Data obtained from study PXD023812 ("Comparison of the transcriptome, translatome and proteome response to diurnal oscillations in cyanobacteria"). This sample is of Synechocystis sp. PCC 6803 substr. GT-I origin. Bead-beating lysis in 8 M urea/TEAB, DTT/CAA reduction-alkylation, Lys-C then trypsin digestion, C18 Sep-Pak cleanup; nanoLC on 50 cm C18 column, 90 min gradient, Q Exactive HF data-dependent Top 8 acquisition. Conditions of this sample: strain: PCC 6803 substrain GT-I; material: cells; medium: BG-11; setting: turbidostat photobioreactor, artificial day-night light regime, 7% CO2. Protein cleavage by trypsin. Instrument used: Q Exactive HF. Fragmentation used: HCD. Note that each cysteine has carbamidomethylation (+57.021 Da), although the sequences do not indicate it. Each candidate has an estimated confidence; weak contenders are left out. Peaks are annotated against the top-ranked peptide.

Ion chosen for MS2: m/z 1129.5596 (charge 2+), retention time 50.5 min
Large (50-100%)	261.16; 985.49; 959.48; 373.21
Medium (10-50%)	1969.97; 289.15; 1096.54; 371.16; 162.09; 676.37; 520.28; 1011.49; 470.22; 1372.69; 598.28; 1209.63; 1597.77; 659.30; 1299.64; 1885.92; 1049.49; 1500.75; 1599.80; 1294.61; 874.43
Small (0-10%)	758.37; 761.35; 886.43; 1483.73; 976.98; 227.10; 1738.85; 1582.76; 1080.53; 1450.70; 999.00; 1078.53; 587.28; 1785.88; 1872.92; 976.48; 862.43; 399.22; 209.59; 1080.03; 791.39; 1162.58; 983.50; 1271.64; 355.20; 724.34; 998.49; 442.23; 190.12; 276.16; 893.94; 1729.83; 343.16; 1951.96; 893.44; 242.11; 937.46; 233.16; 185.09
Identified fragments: 276.16 (y2), 373.21 (y3), 520.28 (y4), 676.37 (y6), 791.39 (y7), 862.43 (y8), 959.48 (y9), 1096.54 (y10), 1209.63 (y11), 1372.69 (y12), 1500.75 (y13), 1785.88 (y16), 893.44 (y16²⁺), 1872.92 (y17), 1969.97 (y18), 985.49 (y18²⁺), 289.15 (b2), 659.30 (b6), 758.37 (b7), 886.43 (b8), 1049.49 (b9), 1162.58 (b10), 1299.64 (b11), 1582.76 (b14), 1738.85 (b16), 1885.92 (b17), 355.20 (y3-H2O), 1078.53 (y10-H2O), 1483.73 (y13-NH3), 1951.96 (y18-H2O), 976.48 (y18-H2O²⁺), 976.98 (y18-NH3²⁺), 1450.70 (b13-NH3), 261.16 (a2), 1271.64 (a11), 185.09 (internal PS), 227.10 (internal PE), 242.11 (internal PSG), 343.16 (internal ADGV), 371.16 (internal PSGE), 470.22 (internal PSGEV), 587.28 (internal PADGVF), 598.28 (internal PSGEVQ), 893.94 (y16²⁺+i)
Best candidate: [Delta:H(2)C(2)]-VYPSGEVQYLHPADGVFPEK
Posterior probability: 0.50